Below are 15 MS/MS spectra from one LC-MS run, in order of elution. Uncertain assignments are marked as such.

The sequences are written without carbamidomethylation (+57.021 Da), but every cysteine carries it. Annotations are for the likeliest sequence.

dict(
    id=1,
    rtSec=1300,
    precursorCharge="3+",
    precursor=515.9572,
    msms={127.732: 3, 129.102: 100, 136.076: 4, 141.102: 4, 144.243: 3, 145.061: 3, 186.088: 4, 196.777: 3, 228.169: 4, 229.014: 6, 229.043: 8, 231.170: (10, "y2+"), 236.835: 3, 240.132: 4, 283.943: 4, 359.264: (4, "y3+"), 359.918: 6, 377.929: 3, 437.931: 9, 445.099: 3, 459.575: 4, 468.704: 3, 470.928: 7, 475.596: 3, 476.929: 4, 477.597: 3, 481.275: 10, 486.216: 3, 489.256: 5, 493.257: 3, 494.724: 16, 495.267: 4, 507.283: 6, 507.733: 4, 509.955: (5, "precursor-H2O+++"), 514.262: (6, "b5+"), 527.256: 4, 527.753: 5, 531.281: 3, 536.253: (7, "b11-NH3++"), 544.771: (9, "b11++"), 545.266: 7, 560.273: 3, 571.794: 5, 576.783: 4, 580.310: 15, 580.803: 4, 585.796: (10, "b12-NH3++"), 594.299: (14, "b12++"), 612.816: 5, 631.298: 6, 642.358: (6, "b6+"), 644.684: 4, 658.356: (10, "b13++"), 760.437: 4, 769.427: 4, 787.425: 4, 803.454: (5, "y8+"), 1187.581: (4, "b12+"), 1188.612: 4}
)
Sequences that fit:
* KANAEKTSGSNVKIV [very likely, 90%]
Theoretical neutral mass: 1544.8522 Da | Protein's organism: Homo sapiens | Observed mass: 1544.850 Da

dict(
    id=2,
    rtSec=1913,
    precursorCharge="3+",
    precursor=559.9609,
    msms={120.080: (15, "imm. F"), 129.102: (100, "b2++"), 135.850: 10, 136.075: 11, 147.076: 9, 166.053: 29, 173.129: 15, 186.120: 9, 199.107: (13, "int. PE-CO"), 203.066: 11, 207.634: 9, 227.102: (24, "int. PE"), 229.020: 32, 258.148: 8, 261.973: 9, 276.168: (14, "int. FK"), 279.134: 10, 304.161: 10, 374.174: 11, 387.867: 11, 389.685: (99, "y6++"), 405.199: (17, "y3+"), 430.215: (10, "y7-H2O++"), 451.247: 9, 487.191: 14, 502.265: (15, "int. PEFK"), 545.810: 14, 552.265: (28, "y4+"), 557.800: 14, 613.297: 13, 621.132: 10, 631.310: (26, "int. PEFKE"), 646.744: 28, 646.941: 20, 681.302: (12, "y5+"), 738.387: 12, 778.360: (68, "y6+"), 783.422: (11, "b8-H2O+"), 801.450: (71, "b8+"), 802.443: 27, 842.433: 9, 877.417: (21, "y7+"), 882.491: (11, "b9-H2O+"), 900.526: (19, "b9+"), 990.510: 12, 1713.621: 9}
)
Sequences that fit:
* KKVESTGAVPEFKEE [very likely, 90%]
Theoretical neutral mass: 1676.8621 Da | Protein's organism: Homo sapiens | Observed mass: 1676.861 Da

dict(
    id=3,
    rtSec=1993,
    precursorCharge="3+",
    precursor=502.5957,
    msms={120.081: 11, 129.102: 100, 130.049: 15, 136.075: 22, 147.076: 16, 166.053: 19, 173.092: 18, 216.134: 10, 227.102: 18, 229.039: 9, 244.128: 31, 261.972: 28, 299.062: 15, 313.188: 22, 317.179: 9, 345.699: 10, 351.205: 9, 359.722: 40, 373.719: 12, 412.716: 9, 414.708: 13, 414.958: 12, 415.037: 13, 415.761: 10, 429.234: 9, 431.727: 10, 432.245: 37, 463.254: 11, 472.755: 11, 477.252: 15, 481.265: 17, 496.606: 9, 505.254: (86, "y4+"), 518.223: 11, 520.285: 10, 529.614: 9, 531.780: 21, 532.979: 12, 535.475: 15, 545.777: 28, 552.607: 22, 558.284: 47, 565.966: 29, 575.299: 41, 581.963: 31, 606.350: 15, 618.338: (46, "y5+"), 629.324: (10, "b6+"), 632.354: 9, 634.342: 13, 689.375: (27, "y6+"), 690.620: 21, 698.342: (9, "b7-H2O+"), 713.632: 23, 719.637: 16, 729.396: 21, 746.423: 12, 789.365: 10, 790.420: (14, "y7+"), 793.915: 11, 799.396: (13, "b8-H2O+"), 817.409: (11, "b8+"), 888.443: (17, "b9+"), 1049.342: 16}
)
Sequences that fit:
* KAVENSSTAIGIRC [very likely, 90%]
Theoretical neutral mass: 1504.7668 Da | Protein's organism: Homo sapiens | Observed mass: 1504.765 Da

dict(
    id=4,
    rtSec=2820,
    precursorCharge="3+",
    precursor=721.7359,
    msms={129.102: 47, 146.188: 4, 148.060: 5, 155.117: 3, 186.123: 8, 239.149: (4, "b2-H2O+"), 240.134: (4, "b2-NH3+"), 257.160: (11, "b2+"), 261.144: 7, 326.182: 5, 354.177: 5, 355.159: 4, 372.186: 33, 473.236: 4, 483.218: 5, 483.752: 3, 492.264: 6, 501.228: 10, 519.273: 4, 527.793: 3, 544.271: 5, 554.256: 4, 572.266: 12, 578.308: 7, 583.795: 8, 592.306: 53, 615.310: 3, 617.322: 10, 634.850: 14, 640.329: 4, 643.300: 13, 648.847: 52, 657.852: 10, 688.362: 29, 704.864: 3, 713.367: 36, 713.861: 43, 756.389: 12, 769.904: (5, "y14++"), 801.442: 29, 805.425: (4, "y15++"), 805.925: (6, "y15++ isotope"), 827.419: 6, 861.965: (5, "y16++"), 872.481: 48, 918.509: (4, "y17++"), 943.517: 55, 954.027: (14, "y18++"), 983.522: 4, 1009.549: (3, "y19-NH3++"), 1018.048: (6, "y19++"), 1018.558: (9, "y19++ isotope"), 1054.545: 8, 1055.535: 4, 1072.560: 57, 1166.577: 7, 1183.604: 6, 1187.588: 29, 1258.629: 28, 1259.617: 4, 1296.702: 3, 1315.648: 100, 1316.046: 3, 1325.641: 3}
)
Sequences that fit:
* KQALIAPGDAERQQRLAQVA [very likely, 90%]
Theoretical neutral mass: 2162.1920 Da | Protein's organism: Homo sapiens | Observed mass: 2162.186 Da

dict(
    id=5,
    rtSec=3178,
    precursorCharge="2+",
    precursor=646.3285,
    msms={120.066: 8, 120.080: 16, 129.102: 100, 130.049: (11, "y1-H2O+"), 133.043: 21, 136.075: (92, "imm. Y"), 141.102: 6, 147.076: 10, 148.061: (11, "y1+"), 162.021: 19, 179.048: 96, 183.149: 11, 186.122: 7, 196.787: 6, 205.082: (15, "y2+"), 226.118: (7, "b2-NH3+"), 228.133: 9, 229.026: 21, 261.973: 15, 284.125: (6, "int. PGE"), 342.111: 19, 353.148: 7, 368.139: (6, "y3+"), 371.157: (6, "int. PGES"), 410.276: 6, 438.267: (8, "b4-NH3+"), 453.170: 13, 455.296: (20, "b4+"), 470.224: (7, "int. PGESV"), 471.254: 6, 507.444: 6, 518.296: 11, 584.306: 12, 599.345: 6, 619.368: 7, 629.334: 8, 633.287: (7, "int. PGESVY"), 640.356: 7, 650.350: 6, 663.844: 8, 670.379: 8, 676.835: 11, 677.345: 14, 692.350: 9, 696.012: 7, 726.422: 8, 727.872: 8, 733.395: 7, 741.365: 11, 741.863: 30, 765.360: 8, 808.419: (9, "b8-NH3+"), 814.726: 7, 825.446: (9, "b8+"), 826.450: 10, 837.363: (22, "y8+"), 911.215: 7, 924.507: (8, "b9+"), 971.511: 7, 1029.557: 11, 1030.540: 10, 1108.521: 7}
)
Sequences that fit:
* KNLVPGESVYGE [very likely, 90%]
Theoretical neutral mass: 1290.6456 Da | Protein's organism: Homo sapiens | Observed mass: 1290.642 Da

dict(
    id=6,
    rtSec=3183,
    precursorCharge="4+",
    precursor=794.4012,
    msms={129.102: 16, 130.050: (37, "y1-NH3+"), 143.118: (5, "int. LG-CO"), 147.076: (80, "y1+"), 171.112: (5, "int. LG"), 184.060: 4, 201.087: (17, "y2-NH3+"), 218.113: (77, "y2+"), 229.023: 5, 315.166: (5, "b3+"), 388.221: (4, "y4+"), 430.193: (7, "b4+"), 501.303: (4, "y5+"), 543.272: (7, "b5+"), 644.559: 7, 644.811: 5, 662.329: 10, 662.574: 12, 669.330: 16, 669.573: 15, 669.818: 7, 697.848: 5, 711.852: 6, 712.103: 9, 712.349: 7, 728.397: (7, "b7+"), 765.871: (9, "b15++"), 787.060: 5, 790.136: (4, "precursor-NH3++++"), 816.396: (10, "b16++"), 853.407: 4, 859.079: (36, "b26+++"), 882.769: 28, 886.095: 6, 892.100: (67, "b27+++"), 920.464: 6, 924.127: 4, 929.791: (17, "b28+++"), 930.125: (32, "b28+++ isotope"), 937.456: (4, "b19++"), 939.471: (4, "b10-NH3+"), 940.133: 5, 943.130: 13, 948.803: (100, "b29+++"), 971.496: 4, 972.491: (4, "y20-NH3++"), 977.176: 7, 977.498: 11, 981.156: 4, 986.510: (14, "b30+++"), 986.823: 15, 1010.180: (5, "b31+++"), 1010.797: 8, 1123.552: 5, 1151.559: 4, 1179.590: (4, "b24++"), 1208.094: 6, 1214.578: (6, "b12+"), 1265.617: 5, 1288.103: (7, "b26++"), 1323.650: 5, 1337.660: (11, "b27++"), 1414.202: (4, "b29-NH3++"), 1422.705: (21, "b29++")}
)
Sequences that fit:
* KADDLGKGGNEESTKTGNAGSRLACGVIGIAQ [very likely, 90%]
Theoretical neutral mass: 3173.5735 Da | Protein's organism: Homo sapiens | Observed mass: 3173.576 Da

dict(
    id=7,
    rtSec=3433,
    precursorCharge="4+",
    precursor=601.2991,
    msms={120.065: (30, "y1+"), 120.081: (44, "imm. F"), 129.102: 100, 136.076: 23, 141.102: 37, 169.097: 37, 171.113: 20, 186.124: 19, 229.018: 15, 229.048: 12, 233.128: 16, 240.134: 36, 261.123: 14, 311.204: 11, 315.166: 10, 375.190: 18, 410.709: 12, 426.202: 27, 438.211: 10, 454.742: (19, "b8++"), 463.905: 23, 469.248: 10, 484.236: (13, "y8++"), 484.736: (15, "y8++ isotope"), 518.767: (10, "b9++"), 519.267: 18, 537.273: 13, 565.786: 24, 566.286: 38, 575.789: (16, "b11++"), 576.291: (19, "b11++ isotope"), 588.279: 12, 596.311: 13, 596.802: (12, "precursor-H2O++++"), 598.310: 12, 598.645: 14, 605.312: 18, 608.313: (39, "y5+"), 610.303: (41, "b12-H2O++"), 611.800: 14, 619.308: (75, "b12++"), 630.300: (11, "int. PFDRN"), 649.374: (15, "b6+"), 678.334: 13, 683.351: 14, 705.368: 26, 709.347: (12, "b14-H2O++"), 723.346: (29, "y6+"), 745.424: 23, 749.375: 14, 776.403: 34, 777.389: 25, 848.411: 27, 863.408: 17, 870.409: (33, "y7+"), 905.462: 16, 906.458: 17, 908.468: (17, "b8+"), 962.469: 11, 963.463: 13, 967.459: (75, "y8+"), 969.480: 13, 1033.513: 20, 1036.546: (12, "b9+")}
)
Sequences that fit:
* KNVLGHMQQGGSPTPFDRNFAT [very likely, 90%]
Theoretical neutral mass: 2401.1597 Da | Protein's organism: Homo sapiens | Observed mass: 2401.167 Da

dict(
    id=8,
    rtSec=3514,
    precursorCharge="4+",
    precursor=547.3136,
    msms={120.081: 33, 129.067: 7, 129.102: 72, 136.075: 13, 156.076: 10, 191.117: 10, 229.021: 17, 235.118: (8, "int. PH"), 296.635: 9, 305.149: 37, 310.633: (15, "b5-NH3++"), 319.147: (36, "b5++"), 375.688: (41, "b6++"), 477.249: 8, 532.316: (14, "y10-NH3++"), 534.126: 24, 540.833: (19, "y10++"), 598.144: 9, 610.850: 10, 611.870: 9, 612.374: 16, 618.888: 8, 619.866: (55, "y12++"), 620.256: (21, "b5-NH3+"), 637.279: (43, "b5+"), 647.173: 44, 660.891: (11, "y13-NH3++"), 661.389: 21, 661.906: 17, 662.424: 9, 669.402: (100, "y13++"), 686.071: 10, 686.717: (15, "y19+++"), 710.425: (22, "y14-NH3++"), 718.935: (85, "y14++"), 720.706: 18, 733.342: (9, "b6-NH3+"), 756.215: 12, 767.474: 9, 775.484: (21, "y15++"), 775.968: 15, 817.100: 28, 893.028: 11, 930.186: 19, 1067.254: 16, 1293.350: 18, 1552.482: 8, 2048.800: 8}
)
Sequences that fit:
* KNCPHIVVGTPGRILALARN [very likely, 90%]
Theoretical neutral mass: 2185.2266 Da | Protein's organism: Homo sapiens | Observed mass: 2185.225 Da

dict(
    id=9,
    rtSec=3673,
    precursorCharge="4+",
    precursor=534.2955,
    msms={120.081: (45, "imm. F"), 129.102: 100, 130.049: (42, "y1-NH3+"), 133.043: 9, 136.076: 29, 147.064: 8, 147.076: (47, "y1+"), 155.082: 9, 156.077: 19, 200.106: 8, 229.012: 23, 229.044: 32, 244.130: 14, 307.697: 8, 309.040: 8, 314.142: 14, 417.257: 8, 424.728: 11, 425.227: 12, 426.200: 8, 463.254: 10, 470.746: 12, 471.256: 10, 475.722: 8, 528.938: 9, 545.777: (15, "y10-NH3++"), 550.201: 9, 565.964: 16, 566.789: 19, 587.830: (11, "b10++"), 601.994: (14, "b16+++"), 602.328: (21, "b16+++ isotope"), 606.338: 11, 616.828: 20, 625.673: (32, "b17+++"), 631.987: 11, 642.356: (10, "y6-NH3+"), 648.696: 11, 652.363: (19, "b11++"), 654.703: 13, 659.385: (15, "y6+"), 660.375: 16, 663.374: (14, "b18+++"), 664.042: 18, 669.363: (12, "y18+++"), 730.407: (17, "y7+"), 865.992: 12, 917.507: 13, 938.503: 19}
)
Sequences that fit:
* KTKEGVREVFETATRAALQ [very likely, 90%]
Theoretical neutral mass: 2133.1542 Da | Protein's organism: Homo sapiens | Observed mass: 2133.153 Da

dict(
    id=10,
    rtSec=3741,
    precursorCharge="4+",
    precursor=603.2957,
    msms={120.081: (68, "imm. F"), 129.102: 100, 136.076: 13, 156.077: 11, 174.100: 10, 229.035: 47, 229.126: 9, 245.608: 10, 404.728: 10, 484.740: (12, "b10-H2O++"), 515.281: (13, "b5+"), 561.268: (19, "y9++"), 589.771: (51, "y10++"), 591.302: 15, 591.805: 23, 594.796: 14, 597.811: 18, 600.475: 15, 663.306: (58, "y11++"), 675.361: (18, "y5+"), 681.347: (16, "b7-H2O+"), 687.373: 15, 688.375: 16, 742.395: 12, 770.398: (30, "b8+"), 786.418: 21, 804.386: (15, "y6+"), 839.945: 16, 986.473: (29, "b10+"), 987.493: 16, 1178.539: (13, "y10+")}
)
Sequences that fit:
* KGSLESPATDVFGSTEEGEKRW [very likely, 90%]
Theoretical neutral mass: 2409.1448 Da | Protein's organism: Homo sapiens | Observed mass: 2409.154 Da

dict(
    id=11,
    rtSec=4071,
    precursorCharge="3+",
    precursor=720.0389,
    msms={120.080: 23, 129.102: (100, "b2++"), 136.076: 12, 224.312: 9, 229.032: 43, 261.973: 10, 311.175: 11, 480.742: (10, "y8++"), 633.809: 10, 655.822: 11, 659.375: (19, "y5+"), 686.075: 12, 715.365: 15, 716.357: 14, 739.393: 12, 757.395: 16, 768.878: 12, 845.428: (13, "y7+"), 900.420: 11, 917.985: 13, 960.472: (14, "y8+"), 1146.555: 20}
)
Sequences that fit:
* KKAEAAASALADADADLEERL [toss-up, 60%]
Observed mass: 2157.095 Da

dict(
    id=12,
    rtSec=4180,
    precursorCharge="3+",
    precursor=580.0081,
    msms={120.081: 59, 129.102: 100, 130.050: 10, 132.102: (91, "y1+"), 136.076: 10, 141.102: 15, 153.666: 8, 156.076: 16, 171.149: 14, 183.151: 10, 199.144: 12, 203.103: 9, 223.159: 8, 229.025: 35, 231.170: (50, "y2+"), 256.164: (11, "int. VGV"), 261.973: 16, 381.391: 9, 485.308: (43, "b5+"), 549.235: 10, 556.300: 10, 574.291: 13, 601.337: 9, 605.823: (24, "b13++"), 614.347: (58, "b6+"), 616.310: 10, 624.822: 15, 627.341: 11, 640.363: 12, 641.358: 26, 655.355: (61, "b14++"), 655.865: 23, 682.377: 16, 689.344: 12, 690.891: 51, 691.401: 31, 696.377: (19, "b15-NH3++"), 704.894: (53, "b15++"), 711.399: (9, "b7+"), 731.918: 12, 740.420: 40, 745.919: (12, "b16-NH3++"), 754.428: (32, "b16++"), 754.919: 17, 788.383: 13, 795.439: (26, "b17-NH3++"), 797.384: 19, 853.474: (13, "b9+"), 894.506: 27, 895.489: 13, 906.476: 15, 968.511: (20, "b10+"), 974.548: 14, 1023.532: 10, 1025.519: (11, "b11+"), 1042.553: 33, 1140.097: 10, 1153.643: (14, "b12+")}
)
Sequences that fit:
* KTVGVEPAADGKGVVVVI [near certain, 99%]
Theoretical neutral mass: 1737.0036 Da | Protein's organism: Homo sapiens | Observed mass: 1737.002 Da

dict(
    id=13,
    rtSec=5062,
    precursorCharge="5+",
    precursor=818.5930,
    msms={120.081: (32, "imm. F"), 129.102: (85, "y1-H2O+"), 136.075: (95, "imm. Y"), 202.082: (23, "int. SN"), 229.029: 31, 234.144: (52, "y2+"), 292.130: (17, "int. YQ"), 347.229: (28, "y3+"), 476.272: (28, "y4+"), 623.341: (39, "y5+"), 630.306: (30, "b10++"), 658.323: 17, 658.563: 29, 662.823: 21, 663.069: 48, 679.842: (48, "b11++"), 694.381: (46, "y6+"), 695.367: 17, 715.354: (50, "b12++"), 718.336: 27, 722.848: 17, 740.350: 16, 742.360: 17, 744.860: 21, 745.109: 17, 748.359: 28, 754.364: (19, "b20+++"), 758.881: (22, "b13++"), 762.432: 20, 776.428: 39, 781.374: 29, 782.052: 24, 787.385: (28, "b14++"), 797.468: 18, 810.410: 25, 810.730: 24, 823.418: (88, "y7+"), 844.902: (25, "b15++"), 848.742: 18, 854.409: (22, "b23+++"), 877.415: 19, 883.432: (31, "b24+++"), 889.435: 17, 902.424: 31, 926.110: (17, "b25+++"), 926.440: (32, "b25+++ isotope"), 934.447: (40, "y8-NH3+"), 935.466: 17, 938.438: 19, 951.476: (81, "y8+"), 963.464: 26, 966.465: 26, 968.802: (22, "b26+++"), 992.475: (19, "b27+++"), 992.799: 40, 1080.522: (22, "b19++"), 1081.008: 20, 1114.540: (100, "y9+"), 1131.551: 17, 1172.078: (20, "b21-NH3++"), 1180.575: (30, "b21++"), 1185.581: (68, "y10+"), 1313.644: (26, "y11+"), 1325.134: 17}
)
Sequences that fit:
* KGDYFRYLSEVASGDNKQTTVSNSQQAYQEAFEISK [near certain, 99%]
Theoretical neutral mass: 4087.9399 Da | Protein's organism: Homo sapiens | Observed mass: 4087.929 Da

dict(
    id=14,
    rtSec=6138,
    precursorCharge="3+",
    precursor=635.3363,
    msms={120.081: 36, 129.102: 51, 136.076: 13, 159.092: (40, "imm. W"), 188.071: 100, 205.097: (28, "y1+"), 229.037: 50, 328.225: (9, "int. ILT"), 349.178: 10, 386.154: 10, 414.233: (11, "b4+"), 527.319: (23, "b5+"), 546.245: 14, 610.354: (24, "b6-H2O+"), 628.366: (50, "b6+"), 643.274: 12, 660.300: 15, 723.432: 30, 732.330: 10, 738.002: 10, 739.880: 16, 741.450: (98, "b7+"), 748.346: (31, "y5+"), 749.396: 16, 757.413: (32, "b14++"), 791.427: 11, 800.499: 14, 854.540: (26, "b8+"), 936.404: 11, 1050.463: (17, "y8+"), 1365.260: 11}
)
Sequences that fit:
* KGDILTLLNSTNKDWW [near certain, 99%]
Theoretical neutral mass: 1902.9840 Da | Protein's organism: Homo sapiens | Observed mass: 1902.987 Da

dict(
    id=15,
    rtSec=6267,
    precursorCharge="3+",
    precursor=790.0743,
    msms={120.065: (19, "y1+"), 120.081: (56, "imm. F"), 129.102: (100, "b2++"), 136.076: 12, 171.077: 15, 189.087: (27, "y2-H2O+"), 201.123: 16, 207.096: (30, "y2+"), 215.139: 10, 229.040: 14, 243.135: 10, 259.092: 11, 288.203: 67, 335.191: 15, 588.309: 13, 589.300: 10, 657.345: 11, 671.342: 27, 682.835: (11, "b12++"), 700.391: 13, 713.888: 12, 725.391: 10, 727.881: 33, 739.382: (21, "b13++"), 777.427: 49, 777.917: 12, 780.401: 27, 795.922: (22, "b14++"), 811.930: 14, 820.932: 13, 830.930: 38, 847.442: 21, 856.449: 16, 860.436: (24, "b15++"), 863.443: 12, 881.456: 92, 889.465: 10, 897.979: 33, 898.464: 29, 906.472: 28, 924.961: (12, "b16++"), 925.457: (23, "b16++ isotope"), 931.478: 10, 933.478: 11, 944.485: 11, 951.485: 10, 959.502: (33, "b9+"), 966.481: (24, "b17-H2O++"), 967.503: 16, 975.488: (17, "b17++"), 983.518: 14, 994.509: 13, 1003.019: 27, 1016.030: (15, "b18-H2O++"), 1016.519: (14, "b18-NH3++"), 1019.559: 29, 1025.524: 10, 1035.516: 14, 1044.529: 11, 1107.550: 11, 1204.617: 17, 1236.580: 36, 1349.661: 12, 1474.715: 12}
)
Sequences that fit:
* KKTSQIGESFEEILEETVIST [near certain, 99%]
Theoretical neutral mass: 2367.2057 Da | Protein's organism: Homo sapiens | Observed mass: 2367.201 Da

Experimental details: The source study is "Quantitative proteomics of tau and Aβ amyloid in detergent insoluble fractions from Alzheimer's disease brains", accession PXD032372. Material from Homo sapiens was analysed. Sample conditions: material: frontal cortex; clinical group: Alzheimer's disease. Proteins were subjected to digestion with Lys-N. Note that the data were acquired on Orbitrap Eclipse with HCD fragmentation.